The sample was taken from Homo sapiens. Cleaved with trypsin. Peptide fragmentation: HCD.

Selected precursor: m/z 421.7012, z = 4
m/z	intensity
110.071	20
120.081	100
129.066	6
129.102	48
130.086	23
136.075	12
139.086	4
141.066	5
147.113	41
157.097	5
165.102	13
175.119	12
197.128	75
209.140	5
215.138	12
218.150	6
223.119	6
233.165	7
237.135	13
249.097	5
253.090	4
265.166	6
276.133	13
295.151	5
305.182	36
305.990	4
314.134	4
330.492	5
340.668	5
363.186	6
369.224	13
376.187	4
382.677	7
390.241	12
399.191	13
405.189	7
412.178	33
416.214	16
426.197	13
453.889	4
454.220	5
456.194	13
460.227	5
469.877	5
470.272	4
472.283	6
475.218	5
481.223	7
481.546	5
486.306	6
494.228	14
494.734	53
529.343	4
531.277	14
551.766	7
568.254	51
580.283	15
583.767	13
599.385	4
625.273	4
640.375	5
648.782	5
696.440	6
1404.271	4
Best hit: ELFQHVHDM[Oxidation]PESAK
Match confidence: 0.90
Modified residues: oxidation on M9
Monoisotopic mass: 1682.7723 Da
Precursor error: +2.0 ppm
Backbone bonds with an ion: 6 of 13
Protein: Rho GTPase-activating protein 19 (ARHGAP19, Q14CB8)
Measured neutral mass: 1682.776 Da
Matched peaks:
120.081,imm. F
494.734,b8-H2O++
568.254,b9-H2O++
129.102,y1-H2O+
147.113,y1+
305.182,y3+
130.086,y1-NH3+
110.071,imm. H
416.214,y4-H2O+
531.277,y5+
583.767,y10++
276.133,internal-FQ
237.135,internal-HV
215.138,a2+
481.223,y12+++
551.766,y10-CH4SO++
218.150,y2+
209.140,internal-HV-CO
314.134,internal-PES